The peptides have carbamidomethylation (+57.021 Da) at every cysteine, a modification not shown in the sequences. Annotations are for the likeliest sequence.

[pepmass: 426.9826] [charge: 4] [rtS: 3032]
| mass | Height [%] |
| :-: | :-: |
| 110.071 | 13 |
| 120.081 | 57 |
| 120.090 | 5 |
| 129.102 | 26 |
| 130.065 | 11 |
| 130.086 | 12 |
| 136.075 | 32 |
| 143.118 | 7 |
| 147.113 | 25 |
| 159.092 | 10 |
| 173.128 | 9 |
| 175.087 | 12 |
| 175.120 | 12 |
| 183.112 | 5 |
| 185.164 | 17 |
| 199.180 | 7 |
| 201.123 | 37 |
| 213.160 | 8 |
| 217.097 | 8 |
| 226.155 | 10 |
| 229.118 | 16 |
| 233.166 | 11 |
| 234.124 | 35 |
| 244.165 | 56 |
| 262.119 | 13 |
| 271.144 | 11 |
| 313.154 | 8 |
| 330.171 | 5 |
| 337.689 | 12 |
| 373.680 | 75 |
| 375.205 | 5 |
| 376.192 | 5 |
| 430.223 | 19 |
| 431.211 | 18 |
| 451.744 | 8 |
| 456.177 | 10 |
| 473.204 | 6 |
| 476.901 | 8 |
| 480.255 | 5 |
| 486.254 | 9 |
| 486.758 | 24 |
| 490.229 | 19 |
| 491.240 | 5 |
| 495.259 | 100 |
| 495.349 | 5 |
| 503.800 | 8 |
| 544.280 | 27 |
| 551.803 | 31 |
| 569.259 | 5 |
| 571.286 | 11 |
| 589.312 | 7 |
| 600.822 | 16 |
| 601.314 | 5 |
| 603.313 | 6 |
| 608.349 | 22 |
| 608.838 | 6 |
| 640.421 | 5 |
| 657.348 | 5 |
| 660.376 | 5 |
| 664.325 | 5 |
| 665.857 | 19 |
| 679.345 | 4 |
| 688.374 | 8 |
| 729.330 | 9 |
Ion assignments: 120.08 immonium F, 129.10 y1-H2O, 130.09 y1-NH3, 147.11 y1, 173.13 int. IS-CO, 183.11 int. IS-H2O, 201.12 int. IS, 226.16 y2-H2O, 229.12 int. LD, 234.12 a2, 244.17 y2, 262.12 b2, 375.21 b3, 451.74 y8++, 473.20 b4-NH3, 486.25 y9-H2O++, 490.23 b4, 495.26 y9++, 551.80 y10++, 603.31 b5, 608.35 y11++, 657.35 y12-NH3++, 665.86 y12++
Top hit: NFLDLISSSGRRDPK [very strong]
Calculated monoisotopic mass: 1703.8955 Da
Intensity explained: 52%
Cleavages seen: 8 of 14
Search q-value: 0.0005
Neutral mass: 1703.901 Da
Residues the ladder does not order: N1-F2, S8-D13

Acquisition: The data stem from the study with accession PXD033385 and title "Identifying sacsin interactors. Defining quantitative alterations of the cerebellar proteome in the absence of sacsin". Organisms in this study: Homo sapiens and Mus musculus. Recorded for this sample: strain: C57BL/6; material: cerebellum; genotype: Sacs knockout; extract: whole tissue lysate (8 M urea); method: Orbitrap Exploris 480. Protein digestion was performed with trypsin. These are HCD spectra.